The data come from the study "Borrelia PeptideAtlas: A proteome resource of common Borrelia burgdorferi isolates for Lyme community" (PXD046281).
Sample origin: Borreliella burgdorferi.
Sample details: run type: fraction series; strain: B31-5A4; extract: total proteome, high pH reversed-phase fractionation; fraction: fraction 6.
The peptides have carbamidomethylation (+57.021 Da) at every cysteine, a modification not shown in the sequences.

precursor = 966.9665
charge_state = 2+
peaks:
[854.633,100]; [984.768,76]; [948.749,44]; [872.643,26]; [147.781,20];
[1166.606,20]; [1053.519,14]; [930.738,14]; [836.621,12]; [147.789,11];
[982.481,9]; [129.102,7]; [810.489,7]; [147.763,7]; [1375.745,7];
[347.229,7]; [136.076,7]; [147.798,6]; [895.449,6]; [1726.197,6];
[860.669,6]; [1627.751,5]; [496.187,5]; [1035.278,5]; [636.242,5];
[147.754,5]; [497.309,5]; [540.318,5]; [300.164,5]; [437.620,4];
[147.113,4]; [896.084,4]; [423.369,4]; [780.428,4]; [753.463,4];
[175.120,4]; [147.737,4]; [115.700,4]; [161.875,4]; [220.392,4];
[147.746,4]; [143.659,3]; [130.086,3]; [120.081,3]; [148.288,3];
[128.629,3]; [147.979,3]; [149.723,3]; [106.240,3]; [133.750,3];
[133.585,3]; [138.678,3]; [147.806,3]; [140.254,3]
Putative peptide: no confident match
Observed mass: 1931.918 Da